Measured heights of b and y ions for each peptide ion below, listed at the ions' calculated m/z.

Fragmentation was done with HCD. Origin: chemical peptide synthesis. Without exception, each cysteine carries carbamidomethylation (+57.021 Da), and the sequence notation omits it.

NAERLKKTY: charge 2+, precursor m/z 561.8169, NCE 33
[182.081:35] (y1)
[186.087:12] (b2)
[283.129:58] (y2)
[411.224:25] (y3)
[420.756:80] (b7(2+))
[471.280:100] (b8(2+))
[504.795:13] (y8(2+))
[584.315:8] (b5)
[712.410:96] (b6)
[808.504:6] (y6)
[840.505:85] (b7)
[937.547:15] (y7)
[1008.584:7] (y8)

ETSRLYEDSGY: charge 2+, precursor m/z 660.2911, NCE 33
[182.081:100] (y1)
[231.098:3] (b2)
[239.103:62] (y2)
[326.135:8] (y3)
[441.162:2] (y4)
[474.231:14] (b4)
[587.315:10] (b5)
[750.378:24] (b6)
[879.421:29] (b7)
[994.448:76] (b8)
[1002.453:2] (y8)
[1081.480:30] (b9)
[1089.485:10] (y9)
[1138.501:47] (b10)
[1190.532:3] (y10)

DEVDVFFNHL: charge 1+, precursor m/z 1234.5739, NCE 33
[245.077:46] (b2)
[269.161:100] (y2)
[344.145:23] (b3)
[383.204:57] (y3)
[459.172:99] (b4)
[530.272:48] (y4)
[558.241:52] (b5)
[677.341:45] (y5)
[705.309:24] (b6)
[776.409:24] (y6)
[852.377:10] (b7)
[891.436:10] (y7)
[966.420:3] (b8)
[990.504:5] (y8)
[1103.479:12] (b9)
[1119.547:3] (y9)

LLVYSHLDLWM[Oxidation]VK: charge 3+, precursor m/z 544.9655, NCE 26
[147.113:3] (y1)
[227.175:29] (b2)
[246.181:2] (y2)
[326.244:1] (b3)
[393.217:2] (y3)
[529.279:7] (y8(2+))
[572.795:11] (y9(2+))
[579.296:3] (y4)
[654.326:25] (y10(2+))
[692.380:2] (y5)
[703.860:100] (y11(2+))
[760.403:23] (y12(2+))
[807.407:6] (y6)
[920.491:4] (y7)
[1057.550:1] (y8)
[1144.582:2] (y9)